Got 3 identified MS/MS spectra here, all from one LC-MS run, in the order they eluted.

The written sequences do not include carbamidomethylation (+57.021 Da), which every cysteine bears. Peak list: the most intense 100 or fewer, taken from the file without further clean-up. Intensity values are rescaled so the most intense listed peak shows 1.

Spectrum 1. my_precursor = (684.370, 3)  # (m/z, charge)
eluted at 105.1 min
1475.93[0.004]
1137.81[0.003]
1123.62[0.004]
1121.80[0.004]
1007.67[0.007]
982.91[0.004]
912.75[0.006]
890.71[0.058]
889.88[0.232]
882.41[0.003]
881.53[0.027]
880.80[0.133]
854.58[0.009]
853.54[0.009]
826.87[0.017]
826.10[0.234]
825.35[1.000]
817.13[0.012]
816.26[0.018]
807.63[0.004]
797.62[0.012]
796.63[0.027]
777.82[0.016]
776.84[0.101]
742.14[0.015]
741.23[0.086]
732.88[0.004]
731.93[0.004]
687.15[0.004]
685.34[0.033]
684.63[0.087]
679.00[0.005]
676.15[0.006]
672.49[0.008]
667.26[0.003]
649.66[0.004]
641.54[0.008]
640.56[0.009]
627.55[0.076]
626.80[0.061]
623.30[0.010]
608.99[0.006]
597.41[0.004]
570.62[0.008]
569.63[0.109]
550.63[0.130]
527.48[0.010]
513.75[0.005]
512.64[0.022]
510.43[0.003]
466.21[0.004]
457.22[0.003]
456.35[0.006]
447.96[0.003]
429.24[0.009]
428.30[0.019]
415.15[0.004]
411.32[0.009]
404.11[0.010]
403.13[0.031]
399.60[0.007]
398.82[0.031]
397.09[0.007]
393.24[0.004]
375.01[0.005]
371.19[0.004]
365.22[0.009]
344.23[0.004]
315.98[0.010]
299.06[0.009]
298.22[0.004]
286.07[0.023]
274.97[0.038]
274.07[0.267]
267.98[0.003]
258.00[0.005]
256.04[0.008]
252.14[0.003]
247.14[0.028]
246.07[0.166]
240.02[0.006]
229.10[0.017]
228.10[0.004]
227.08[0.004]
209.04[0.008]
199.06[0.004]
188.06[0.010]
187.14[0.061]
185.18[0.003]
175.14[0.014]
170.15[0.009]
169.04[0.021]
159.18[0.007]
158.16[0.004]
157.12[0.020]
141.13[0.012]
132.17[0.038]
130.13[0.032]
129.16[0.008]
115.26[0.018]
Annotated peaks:
796.63	y7
398.82	y7^2
569.63	y10^2 +ILD
626.80	y11^2 +D
741.23	y13^2 +LD
776.84	y14^2 +A
825.35	y15^2 +P
550.63	y15^3
403.13	b3 +SWE
286.07	b5^2 +PA
246.07	a2
274.07	y2 or b2
889.88	y16^2 or b16^2
404.11	b3+i
797.62	y7+i
Likeliest peptide: SWEPALDDILDRLVGPVR
Estimated confidence: 99%

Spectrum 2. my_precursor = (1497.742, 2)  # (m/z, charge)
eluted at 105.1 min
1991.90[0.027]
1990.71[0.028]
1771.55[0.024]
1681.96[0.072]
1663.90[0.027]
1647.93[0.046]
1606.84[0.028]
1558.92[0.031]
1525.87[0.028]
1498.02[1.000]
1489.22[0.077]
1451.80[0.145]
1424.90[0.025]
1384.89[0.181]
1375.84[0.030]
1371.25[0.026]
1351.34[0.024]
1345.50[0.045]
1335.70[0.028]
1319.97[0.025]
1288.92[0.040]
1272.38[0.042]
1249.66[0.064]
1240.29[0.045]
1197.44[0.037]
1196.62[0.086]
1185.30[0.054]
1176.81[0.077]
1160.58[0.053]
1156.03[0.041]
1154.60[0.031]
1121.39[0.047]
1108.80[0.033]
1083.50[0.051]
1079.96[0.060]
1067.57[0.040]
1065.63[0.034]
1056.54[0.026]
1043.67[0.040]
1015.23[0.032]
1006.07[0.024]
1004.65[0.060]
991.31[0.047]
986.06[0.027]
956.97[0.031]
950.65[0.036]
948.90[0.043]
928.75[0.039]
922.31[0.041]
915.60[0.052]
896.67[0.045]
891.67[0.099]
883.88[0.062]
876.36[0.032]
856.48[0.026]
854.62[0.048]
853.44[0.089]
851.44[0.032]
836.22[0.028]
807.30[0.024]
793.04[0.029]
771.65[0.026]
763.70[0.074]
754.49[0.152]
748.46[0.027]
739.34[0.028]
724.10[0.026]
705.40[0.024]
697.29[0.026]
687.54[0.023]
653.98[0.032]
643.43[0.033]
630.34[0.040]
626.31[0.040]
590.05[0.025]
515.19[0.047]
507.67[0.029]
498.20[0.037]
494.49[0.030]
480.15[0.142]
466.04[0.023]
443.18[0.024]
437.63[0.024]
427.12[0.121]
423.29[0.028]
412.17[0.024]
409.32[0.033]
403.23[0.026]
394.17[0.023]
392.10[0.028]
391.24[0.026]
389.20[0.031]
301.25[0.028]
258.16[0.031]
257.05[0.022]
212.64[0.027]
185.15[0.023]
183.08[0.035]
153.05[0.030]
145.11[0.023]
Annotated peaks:
389.20	y3 +IEK
891.67	y9
1004.65	y10 +I
1160.58	y12 +GV
1288.92	y13 +K
1451.80	y14 +Y
1681.96	y16 +ET
1121.39	y21^2
1185.30	y22^2 +Q
1384.89	y26^2
427.12	b4
498.20	b5 +A
626.31	b6 +Q
754.49	b7 +Q
853.44	b8 +V
1083.50	b10 +ET
258.16	y2-18
643.43	y7-18
1663.90	y16-18
409.32	b4-18
480.15	b5-18
1065.63	b10-18
1196.62	b11-18
1489.22	parent-18^2
854.62	b8+i
Likeliest peptide: [Gln->pyro-Glu]-QDVTAQQVETMVETYKGVIETGGGTIEK
Estimated confidence: 99%

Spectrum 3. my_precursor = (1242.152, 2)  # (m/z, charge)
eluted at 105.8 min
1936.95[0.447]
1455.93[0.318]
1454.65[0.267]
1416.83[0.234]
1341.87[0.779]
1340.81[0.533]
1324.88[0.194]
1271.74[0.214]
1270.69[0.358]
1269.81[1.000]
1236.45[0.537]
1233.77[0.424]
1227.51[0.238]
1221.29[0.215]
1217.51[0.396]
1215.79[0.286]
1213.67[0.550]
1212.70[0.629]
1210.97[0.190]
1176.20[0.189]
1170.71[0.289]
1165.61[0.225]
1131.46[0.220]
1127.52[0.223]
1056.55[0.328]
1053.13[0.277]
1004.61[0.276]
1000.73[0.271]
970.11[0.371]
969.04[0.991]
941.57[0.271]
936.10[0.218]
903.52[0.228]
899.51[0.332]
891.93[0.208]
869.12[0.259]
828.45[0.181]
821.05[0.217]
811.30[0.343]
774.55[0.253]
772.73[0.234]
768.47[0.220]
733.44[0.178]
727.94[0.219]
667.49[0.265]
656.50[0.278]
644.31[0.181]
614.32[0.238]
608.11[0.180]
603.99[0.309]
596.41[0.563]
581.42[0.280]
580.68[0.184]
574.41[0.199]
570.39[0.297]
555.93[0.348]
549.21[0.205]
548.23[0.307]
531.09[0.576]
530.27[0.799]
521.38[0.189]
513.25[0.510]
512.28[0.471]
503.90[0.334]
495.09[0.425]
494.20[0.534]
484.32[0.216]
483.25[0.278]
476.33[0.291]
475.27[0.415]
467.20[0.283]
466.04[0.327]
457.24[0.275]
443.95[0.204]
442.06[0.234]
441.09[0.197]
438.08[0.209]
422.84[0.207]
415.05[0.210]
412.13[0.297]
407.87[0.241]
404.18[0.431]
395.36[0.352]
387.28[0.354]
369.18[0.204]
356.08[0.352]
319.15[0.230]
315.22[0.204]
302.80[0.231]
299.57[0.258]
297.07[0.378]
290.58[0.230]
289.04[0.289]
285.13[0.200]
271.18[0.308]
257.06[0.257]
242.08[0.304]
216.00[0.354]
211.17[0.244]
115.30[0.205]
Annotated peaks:
404.18	y4
475.27	y5 +A
574.41	y6 +V
774.55	y8 +SL
903.52	y9 +E
1212.70	y12 +PLV
1269.81	y13 +G
1340.81	y14 +A
969.04	y20^2
289.04	b3 +SSN
548.23	b6 +TSA
457.24	y5-18
530.27	b6-18
828.45	b9-17
941.57	b10-18
271.18	y3-18 or b3-18
1213.67	y12+i
1270.69	y13+i
Likeliest peptide: SSNTSAPSLNALAGPLVESLVADAAK
Estimated confidence: 90%

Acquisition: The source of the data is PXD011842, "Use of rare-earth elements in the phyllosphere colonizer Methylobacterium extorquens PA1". Organism: Methylorubrum extorquens PA1. Experimental condition: strain: PA1; material: bacterial cells. Digestion of the proteins employed trypsin. How were the spectra acquired? On Orbitrap Fusion, using HCD. The fragment scans are low resolution (about ±0.5 m/z).